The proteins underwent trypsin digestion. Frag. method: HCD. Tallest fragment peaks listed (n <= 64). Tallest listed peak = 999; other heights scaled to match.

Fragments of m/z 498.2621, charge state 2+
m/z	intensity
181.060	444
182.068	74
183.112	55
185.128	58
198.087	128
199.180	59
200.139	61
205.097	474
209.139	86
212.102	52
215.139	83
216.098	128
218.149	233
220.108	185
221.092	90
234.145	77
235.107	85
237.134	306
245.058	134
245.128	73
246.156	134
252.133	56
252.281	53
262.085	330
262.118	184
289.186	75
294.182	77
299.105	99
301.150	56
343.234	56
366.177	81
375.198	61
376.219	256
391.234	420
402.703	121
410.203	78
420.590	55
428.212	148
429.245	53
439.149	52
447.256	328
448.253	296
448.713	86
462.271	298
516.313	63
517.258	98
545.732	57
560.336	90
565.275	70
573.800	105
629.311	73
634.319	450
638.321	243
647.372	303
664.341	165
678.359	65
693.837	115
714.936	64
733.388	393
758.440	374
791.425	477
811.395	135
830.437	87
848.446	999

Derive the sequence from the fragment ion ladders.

The precursor is at m/z 498.2621, its charge is 2+, and its neutral mass is 994.510 Da.

Reading from the C-terminal end, the y series starts at water plus a proton (19.018):
y2 218.149: +199.131 = a gap that may be A + K (this step gives no order)
y3 289.186: +71.037 = A
y4 376.219: +87.033 = S
y5 447.256: +71.037 = A
y6 560.336: +113.080 = L/I
y7 647.372: +87.036 = S
y9 791.425: +144.053 = a gap that may be G + S (this step gives no order)
y10 848.446: +57.021 = G
Last y ion to whole peptide (MH+): 147.07 = F

From the N-terminus, the b series, with one proton (1.007) as its origin:
b2 205.097: +204.090 = a gap that may be F + G (this step gives no order)
b3 262.118: +57.021 = G

From b 262.118, y 647.372 and the neutral mass: 87.03 = S

Partial sequence: FGGSSLASA[gap 199.131]. I and L are not distinguished.

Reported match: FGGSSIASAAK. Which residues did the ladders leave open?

AK accounts for the 199.131 gap (calc. 199.132).
Whole peptide: calculated 994.508 Da, measured 994.510.

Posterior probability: 99%
Peak identities:
y10	848.45
y9	791.43
b2	205.10
y5	447.26
y7	647.37
y4	376.22
y2	218.15
b3	262.12
y6	560.34
y10-H2O	830.44
y3	289.19
y2-H2O	200.14
internal ASAA	301.15
y5-H2O	429.25
Likely interfering peptide: NM[+15.9949]VGDAPFK, 2+, precursor 497.74. Ions: b2 262.09, y2 294.18, y3 391.23, y4 462.27, y6 634.32, y7 733.39